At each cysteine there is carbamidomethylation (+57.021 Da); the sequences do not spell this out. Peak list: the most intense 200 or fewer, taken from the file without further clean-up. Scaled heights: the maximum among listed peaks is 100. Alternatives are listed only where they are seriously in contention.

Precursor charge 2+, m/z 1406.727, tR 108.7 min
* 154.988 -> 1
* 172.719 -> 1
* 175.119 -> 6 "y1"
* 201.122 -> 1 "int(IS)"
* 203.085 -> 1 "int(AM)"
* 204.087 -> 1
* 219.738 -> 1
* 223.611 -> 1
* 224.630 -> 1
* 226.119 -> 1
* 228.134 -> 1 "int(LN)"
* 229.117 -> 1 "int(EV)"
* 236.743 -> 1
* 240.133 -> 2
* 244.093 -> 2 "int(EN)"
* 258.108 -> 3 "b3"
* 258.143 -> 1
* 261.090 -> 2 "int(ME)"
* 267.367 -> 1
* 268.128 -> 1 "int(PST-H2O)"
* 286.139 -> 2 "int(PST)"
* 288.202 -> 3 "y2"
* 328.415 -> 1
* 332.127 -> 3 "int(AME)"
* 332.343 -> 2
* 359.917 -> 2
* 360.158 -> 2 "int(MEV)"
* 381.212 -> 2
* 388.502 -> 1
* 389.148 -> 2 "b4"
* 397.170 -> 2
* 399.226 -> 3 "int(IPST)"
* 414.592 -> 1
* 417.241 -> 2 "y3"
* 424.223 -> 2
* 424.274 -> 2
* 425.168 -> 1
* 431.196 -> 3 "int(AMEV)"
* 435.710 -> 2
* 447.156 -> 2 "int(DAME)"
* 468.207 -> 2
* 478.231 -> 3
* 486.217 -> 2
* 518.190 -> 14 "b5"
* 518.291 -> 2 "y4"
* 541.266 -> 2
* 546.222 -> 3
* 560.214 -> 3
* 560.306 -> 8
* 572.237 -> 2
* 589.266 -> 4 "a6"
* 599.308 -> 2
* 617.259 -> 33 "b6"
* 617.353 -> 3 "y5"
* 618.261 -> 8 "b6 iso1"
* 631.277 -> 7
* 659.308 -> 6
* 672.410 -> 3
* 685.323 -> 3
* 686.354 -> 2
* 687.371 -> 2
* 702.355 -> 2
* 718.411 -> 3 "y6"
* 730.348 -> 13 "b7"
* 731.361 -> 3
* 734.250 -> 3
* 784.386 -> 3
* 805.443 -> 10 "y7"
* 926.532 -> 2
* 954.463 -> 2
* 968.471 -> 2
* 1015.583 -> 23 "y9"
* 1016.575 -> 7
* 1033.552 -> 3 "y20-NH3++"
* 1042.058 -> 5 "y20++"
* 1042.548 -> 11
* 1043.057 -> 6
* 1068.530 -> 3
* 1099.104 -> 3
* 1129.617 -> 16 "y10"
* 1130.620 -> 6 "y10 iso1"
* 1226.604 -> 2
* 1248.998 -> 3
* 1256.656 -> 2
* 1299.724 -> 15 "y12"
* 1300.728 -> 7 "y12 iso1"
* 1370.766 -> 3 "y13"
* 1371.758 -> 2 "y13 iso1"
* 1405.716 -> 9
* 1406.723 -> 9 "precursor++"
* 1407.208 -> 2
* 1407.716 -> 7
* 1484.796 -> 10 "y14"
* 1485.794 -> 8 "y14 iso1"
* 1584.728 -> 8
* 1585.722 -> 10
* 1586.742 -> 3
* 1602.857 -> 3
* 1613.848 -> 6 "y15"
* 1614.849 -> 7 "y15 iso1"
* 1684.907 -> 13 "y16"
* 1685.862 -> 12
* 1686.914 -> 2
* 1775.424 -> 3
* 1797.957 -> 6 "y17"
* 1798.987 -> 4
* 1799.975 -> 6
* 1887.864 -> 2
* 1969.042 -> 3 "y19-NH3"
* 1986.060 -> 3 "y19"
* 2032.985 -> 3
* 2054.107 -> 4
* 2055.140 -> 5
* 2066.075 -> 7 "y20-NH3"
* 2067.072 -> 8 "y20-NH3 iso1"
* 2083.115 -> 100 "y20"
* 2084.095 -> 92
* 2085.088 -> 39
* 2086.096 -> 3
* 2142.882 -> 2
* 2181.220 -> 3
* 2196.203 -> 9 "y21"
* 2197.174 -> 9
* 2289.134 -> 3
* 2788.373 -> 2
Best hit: ADAMEVIPSTLAENAGLNPISTVTELR
Assignment confidence: 99%
Calculated monoisotopic mass: 2811.4324 Da
Backbone bonds with an ion: 21 of 26
Protein: T-complex protein 1 subunit delta (CCT4, P50991)
Organism: Homo sapiens
Observed mass: 2811.439 Da
Residues whose order the peaks leave open: A1-A3, S9-T10, G16-L17, P19-I20

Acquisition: The sample material stems from Homo sapiens. Sample conditions: strain: NB4; material: cells; medium: RPMI-1640; method: label-free nanoLC-MS/MS, Q Exactive, Top10 HCD. Fragmentation | HCD.